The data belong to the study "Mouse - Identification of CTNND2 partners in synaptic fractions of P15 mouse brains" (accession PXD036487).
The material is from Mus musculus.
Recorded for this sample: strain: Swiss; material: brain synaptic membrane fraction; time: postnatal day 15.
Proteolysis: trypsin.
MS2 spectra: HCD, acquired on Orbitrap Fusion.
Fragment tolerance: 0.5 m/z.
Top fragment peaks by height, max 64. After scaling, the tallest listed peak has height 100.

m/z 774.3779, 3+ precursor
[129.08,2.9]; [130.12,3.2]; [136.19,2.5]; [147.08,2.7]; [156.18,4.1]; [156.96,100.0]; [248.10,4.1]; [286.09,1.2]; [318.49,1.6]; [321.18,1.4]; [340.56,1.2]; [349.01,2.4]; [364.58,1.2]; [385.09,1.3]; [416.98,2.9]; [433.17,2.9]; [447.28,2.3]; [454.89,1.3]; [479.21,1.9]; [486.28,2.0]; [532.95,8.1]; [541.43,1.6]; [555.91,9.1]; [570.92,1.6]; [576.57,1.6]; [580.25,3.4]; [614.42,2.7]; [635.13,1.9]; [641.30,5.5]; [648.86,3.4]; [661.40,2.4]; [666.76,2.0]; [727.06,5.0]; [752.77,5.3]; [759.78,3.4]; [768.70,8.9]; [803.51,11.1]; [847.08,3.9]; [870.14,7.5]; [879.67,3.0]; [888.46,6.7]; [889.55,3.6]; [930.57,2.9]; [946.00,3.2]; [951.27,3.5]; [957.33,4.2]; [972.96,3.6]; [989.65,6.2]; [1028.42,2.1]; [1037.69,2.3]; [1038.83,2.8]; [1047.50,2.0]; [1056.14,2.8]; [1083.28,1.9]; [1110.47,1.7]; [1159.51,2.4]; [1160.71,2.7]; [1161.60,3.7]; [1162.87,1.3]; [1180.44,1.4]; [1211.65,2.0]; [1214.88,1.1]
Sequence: RYTMSRSLDGEVGTGQYATTK (high, 99%)
PTMs: none; Molecular formula: C97H157N29O35S; Observed mass: 2320.112 Da
Peak labels: 130.12 -> y1-NH3 | 136.19 -> imm Y | 147.08 -> y1 | 248.10 -> y2 | 349.01 -> y3 | 555.91 -> b9²⁺ or y16-H2O³⁺ | 648.86 -> b11²⁺ | 727.06 -> b13²⁺ | 870.14 -> b16²⁺ | 1037.69 -> b19²⁺ | 1211.65 -> y12